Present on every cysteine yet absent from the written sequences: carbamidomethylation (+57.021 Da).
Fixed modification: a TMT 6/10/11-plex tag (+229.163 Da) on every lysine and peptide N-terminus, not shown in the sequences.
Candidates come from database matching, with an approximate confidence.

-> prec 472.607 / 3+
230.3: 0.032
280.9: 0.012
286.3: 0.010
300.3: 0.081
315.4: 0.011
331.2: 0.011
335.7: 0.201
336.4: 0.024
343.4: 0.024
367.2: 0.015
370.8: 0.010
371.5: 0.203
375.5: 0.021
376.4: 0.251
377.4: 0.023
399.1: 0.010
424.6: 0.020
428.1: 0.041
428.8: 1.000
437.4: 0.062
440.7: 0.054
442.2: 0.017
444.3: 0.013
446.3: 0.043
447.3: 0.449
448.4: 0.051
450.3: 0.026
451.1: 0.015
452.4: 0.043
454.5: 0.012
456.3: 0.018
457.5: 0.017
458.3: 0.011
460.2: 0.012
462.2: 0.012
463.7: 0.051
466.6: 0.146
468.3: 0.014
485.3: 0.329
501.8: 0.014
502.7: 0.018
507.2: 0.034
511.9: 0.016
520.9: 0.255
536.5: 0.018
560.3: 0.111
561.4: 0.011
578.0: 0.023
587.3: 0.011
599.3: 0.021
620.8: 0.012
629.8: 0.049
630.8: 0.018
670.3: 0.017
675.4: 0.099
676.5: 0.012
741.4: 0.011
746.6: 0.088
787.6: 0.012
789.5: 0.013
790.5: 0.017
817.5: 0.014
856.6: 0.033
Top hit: THMAADLAK (99%)
Molecular formula: C56[13C]8H108N14[15N]2O17S
Calculated mass: 1414.8008 Da
Share of listed intensity explained: 75%
Bonds covered: 6 of 8
Source protein: Uncharacterized protein (PAPYR_6897, A0ABQ8UGV2)
Measured neutral mass: 1414.799 Da
Peak assignments: b3(2+) = 300.3; b4(2+) = 335.7; b5(2+) = 371.5; y1 = 376.4; y1+i = 377.4; b6(2+) = 428.8; y2 = 447.3; y2+i = 448.4; b2-H2O = 450.3; b7(2+) = 485.3; b8(2+) = 520.9; y3 = 560.3; y3+i = 561.4; b3 = 599.3; y4 = 675.4; y4+i = 676.5; y5 = 746.6; b6 = 856.6

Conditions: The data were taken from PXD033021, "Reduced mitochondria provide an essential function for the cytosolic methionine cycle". The sample was sourced from Paratrimastix pyriformis. Sample details: material: cells; tmt channels: differential centrifugation subcellular fractions (LOPIT). The peptides result from digestion with trypsin. Instrument: Orbitrap Fusion; fragmentation: CID. Fragments were measured at unit resolution, so match them within 0.5 m/z.